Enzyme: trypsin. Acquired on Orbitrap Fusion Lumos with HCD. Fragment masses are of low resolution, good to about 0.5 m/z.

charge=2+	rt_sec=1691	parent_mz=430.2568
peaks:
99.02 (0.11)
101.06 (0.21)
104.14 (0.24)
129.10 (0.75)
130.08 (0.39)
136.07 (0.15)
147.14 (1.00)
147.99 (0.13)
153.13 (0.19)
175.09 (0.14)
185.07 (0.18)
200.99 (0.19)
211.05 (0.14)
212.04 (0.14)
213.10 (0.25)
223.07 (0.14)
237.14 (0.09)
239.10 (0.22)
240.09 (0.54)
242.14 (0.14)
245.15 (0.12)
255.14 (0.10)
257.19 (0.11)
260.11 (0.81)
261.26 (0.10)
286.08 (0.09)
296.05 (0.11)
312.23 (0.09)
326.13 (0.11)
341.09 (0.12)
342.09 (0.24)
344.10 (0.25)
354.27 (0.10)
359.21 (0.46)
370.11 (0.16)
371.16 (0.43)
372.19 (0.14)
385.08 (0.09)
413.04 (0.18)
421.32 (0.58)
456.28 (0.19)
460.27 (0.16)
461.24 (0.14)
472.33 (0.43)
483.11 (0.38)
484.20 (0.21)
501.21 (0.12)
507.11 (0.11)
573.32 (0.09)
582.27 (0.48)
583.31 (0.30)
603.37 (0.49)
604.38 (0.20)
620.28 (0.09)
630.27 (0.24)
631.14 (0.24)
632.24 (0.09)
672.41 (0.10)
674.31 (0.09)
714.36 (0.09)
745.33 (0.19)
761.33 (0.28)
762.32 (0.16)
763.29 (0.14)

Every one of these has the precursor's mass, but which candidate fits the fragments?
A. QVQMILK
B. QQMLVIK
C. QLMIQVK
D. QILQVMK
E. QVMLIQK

The answer is B.

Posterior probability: 99%
What each peak is:
ion	m/z
y1	147.14
y2	260.11
y1-H2O	129.10
prec-H2O(2+)	421.32
b2-NH3	240.09
y5	603.37
b5-H2O	582.27
y3	359.21
b3-NH3	371.16
y4	472.33
imm(M)	104.14
b2-H2O	239.10
a1	101.06
y5 iso1	604.38
b3-H2O	370.11
y2-H2O	242.14
b3-NH3 iso1	372.19
b4	501.21
b2	257.19
y6-NH3	714.36